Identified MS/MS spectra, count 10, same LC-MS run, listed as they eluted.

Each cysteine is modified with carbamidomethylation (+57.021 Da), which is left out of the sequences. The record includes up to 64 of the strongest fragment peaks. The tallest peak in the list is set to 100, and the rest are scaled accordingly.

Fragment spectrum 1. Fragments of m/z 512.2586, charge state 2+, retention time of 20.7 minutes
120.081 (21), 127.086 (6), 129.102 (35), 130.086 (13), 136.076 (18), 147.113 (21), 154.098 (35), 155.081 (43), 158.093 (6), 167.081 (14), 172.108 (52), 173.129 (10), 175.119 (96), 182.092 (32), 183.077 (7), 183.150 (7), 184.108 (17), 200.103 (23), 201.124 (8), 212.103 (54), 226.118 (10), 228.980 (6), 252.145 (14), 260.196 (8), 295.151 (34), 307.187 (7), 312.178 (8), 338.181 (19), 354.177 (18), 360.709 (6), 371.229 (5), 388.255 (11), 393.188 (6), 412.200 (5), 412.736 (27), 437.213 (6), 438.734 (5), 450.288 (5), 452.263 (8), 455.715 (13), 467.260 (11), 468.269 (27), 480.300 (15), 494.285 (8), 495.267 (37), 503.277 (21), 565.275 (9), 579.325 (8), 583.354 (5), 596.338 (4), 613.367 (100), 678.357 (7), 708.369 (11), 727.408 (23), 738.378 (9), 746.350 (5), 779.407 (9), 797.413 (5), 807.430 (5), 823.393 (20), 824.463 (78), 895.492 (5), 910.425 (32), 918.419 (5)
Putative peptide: SLDEEFKR (85%); LSDEEFKR (10%)
These differ by one swap of neighbours.
Peak identities, taking the likeliest candidate:
mz,ion
120.081,immonium F
158.093,y(1)-NH3
173.129,a(2)
175.119,y(1)
201.124,b(2)
412.200,y(6)(2+)
450.288,y(3)
579.325,y(4)
708.369,y(5)
823.393,y(6)

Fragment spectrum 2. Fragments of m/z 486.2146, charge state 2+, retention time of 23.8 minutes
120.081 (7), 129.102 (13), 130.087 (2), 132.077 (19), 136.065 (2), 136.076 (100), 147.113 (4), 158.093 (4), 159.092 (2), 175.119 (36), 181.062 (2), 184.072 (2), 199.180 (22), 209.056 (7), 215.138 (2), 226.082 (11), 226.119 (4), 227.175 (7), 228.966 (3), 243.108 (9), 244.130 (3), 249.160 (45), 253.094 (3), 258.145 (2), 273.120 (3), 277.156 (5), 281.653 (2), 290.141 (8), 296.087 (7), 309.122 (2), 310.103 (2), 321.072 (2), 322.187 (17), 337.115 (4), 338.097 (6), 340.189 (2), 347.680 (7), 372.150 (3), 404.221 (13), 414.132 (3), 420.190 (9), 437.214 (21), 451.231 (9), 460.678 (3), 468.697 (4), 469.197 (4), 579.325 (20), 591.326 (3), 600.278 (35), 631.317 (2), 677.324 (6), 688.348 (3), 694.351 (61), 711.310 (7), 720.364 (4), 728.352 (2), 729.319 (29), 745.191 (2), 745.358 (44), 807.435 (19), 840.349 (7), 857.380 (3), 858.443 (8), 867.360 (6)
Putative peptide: NQEYFDR (99%)
Peak identities:
mz,ion
120.081,immonium F
136.076,immonium Y
158.093,y(1)-NH3
175.119,y(1)
226.082,b(2)-NH3
243.108,b(2)
273.120,y(2)-NH3
290.141,y(2)
372.150,b(3)
420.190,y(3)-NH3
437.214,y(3)
600.278,y(4)
711.310,y(5)-H2O
729.319,y(5)
840.349,y(6)-NH3
857.380,y(6)

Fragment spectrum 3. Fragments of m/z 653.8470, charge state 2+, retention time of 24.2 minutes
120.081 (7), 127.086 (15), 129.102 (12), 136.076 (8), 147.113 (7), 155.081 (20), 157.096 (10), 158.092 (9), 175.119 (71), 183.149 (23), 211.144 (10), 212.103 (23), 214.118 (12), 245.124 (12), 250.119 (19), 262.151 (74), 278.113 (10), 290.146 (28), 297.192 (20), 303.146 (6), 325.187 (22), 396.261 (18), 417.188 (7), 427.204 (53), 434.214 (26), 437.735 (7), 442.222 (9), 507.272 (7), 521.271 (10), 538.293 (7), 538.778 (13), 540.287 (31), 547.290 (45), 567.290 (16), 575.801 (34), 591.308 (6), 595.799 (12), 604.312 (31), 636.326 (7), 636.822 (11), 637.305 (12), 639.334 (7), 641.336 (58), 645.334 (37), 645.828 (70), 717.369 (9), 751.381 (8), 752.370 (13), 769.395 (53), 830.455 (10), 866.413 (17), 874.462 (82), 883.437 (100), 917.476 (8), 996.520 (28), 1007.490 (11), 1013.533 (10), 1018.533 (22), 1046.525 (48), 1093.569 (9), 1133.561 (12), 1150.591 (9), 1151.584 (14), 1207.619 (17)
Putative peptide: VGGPLNQTIHDR (99%)
Peak identities:
mz,ion
127.086,int(GP-CO)
129.102,a(2)
155.081,int(GP)
157.096,b(2)
158.092,y(1)-NH3
175.119,y(1)
183.149,int(PL-CO)
211.144,int(PL)
212.103,int(GGP)
214.118,b(3)
290.146,y(2)
325.187,int(PLN)
427.204,y(3)
442.222,y(7)(2+)
521.271,b(6)-NH3
538.293,b(6)
538.778,y(9)-NH3(2+)
540.287,y(4)
547.290,y(9)(2+)
567.290,y(10)-NH3(2+)
575.801,y(10)(2+)
595.799,y(11)-NH3(2+)
604.312,y(11)(2+)
641.336,y(5)
645.334,precursor-NH3(2+)
751.381,y(6)-H2O
752.370,y(6)-NH3
769.395,y(6)
866.413,y(7)-NH3
883.437,y(7)
996.520,y(8)
1093.569,y(9)
1133.561,y(10)-NH3
1150.591,y(10)
1207.619,y(11)

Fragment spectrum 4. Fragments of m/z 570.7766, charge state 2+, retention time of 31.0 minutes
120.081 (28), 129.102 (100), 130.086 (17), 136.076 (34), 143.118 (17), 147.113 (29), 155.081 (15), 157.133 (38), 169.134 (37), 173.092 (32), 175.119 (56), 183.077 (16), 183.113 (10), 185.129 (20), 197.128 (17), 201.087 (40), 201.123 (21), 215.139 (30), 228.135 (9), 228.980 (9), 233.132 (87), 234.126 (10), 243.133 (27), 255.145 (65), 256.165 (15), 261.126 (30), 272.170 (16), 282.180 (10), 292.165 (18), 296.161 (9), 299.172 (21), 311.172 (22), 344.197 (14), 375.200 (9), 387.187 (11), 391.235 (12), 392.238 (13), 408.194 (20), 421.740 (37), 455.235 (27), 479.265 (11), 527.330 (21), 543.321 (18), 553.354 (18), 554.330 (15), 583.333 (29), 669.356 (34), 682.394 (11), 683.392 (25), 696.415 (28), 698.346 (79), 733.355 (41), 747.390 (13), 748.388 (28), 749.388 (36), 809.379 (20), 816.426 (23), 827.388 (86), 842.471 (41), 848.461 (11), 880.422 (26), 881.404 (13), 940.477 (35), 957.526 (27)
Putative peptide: M(ox)IFPENM(ox)VK (90%)
Peak identities:
mz,ion
120.081,immonium F
129.102,y(1)-H2O
130.086,y(1)-NH3
147.113,y(1)
197.128,b(2)-CH4SO
233.132,a(2)
261.126,b(2)
344.197,b(3)-CH4SO
408.194,b(3)
669.356,y(6)-CH4SO
733.355,y(6)
816.426,y(7)-CH4SO
880.422,y(7)

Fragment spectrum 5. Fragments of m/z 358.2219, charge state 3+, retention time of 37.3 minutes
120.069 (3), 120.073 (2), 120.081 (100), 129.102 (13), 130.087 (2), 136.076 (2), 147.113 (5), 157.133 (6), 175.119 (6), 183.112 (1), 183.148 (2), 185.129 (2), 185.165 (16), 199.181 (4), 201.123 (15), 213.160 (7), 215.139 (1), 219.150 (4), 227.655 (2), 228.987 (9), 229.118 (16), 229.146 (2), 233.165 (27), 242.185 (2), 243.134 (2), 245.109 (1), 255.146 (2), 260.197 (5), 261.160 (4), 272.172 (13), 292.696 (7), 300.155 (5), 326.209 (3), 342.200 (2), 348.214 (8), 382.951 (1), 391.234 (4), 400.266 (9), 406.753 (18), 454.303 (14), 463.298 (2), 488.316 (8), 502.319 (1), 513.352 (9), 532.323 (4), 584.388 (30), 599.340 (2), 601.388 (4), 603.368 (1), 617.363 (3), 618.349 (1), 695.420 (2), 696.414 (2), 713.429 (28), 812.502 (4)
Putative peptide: FIVEALKPR (99%)
Peak identities:
mz,ion
120.081,immonium F
157.133,int(AL-CO)
175.119,y(1)
185.129,int(AL)
185.165,int(IV-CO)
201.123,int(VE-CO)
213.160,int(IV)
229.118,int(VE)
233.165,a(2)
242.185,int(LK)
255.146,y(2)-NH3
261.160,b(2)
272.172,y(2)
292.696,y(5)(2+)
300.155,int(VEA)
342.200,int(IVE)
348.214,y(6)-H2O(2+)
400.266,y(3)
406.753,y(7)(2+)
463.298,y(8)(2+)
513.352,y(4)
584.388,y(5)
695.420,y(6)-H2O
713.429,y(6)
812.502,y(7)

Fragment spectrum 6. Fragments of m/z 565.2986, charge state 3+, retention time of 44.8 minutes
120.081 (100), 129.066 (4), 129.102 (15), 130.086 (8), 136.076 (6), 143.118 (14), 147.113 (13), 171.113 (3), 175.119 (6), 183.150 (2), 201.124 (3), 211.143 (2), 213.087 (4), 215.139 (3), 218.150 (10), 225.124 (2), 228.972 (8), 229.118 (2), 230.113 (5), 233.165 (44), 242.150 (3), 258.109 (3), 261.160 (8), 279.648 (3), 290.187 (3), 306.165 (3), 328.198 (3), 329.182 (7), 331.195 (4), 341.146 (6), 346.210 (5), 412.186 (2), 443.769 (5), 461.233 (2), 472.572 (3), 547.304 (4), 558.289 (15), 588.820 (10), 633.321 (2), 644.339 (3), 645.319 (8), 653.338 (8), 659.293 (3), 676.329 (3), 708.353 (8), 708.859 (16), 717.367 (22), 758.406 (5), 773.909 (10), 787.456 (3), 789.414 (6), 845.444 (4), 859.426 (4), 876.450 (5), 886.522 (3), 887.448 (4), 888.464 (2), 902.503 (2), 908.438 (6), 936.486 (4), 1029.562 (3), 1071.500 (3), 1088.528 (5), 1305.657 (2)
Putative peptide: FLQEFKELSPEQAK (99%)
Peak identities:
mz,ion
120.081,immonium F
129.102,y(1)-H2O
130.086,y(1)-NH3
147.113,y(1)
201.124,y(2)-NH3
218.150,y(2)
230.113,int(QE-CO)
233.165,a(2)
242.150,int(LQ)
258.109,int(QE)
261.160,b(2)
328.198,y(3)-H2O
329.182,y(3)-NH3
346.210,y(3)
588.820,y(10)(2+)
644.339,y(11)-H2O(2+)
653.338,y(11)(2+)
708.859,y(12)-NH3(2+)
717.367,y(12)(2+)
773.909,y(13)(2+)
1029.562,y(9)
1305.657,y(11)

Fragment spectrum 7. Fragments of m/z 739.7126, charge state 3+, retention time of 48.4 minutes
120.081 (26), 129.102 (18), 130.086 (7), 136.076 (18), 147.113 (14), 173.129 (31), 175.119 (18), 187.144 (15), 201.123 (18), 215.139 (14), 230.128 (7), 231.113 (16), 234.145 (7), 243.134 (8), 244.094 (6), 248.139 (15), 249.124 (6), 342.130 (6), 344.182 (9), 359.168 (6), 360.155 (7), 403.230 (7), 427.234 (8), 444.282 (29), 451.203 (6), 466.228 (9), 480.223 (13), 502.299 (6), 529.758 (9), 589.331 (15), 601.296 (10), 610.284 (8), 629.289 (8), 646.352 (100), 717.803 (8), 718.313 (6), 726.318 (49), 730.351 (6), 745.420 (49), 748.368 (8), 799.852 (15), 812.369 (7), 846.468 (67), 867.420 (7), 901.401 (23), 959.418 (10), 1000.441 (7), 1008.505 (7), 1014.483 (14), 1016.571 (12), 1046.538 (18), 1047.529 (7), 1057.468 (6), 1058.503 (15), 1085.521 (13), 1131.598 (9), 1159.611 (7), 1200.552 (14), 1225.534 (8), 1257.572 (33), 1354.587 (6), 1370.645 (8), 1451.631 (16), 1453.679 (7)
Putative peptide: MKDHSNVFVIGDTTDIPISK (90%)
Peak identities:
mz,ion
120.081,immonium F
129.102,y(1)-H2O
130.086,y(1)-NH3
147.113,y(1)
234.145,y(2)
444.282,y(4)
480.223,b(8)(2+)
529.758,b(9)(2+)
812.369,b(7)
1046.538,y(10)
1058.503,b(9)
1159.611,y(11)

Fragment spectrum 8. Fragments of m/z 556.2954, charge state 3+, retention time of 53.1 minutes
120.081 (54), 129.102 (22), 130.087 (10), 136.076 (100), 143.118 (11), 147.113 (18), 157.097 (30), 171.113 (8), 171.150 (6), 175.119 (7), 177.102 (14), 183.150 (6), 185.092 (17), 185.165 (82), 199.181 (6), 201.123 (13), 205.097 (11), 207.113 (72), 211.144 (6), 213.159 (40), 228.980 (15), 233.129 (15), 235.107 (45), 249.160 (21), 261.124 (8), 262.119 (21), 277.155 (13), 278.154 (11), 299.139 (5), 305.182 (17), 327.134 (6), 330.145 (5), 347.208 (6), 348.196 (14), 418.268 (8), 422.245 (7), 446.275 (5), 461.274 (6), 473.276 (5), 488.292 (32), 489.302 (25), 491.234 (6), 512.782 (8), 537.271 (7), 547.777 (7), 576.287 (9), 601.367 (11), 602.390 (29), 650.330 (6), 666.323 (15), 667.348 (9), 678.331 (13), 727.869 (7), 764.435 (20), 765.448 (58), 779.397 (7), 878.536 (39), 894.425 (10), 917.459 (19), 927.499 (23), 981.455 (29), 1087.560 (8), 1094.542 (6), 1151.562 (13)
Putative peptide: LVVGFGLSDIEDM(ox)KK (99%)
Peak identities:
mz,ion
120.081,immonium F
129.102,y(1)-H2O
130.087,y(1)-NH3
147.113,y(1)
185.165,a(2)
213.159,b(2)
262.119,int(GFG)
422.245,y(3)
473.276,y(4)-CH4SO
491.234,y(8)(2+)
537.271,y(4)
547.777,y(9)(2+)
576.287,y(10)(2+)
666.323,y(5)
678.331,y(12)(2+)
727.869,y(13)(2+)
779.397,y(6)
894.425,y(7)
917.459,y(8)-CH4SO
981.455,y(8)
1087.560,y(10)-CH4SO
1094.542,y(9)
1151.562,y(10)

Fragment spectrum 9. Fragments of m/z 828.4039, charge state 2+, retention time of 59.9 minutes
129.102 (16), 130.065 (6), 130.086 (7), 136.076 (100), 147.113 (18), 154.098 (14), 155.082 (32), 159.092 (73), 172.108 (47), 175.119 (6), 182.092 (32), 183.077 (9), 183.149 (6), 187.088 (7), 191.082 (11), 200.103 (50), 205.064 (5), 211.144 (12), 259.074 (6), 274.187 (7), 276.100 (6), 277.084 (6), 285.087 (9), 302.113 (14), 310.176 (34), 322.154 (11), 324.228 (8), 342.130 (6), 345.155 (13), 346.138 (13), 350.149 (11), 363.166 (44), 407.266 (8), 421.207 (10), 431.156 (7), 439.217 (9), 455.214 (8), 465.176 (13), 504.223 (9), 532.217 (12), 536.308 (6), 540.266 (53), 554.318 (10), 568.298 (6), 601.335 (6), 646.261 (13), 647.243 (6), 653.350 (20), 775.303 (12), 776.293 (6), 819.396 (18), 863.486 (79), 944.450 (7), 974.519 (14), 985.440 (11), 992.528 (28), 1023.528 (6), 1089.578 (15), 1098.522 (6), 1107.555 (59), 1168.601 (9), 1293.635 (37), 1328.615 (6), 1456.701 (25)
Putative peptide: QAYWDEPLITEYK (99%)
Peak identities:
mz,ion
129.102,y(1)-H2O
130.086,y(1)-NH3
136.076,immonium Y
147.113,y(1)
159.092,immonium W
172.108,a(2)
182.092,b(2)-H2O
183.077,b(2)-NH3
183.149,int(PL-CO)
200.103,b(2)
211.144,int(PL)
302.113,int(WD)
310.176,y(2)
322.154,int(YW-CO)
324.228,int(PLI)
342.130,int(DEP)
345.155,b(3)-H2O
346.138,b(3)-NH3
350.149,int(YW)
363.166,b(3)
421.207,y(3)-H2O
431.156,int(WDE)
439.217,y(3)
455.214,int(DEPL)
465.176,int(YWD)
532.217,b(4)-NH3
540.266,y(4)
554.318,int(PLITE)
646.261,b(5)-H2O
647.243,b(5)-NH3
653.350,y(5)
775.303,b(6)-H2O
776.293,b(6)-NH3
819.396,precursor-H2O(2+)
863.486,y(7)
974.519,y(8)-H2O
985.440,b(8)-H2O
992.528,y(8)
1098.522,b(9)-H2O
1107.555,y(9)
1293.635,y(10)
1328.615,b(11)-H2O
1456.701,y(11)

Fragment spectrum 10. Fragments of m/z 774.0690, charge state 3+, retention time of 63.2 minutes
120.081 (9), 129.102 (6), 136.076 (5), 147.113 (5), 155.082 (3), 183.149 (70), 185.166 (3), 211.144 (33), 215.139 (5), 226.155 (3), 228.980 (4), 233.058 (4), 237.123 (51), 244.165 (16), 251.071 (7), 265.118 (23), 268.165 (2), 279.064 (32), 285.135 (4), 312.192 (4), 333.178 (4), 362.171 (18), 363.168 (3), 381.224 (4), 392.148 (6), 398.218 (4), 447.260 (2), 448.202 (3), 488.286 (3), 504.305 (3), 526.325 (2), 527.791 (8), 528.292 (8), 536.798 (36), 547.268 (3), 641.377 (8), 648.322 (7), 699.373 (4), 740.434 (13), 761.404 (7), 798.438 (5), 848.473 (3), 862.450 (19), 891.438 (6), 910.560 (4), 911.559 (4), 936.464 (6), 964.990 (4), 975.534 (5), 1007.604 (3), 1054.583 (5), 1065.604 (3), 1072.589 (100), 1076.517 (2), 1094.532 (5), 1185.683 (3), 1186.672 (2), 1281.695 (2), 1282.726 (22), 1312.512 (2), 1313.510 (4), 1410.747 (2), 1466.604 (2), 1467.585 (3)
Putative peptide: KEDINVVIDTVGTPTFDESLK (90%)
Peak identities:
mz,ion
120.081,immonium F
129.102,y(1)-H2O
147.113,y(1)
447.260,b(8)-H2O(2+)
699.373,b(6)
798.438,b(7)
936.464,y(8)
1076.517,y(10)-H2O
1094.532,y(10)

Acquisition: Sample conditions: organism: Metallosphaera javensis and Candidatus Micrarchaeota ARM-1; material: whole cells; treatment: co-culture with symbiont ARM-1. Enzymatic digestion was performed using trypsin. Fragmentation was carried out by HCD, with Orbitrap Exploris 480 as the instrument.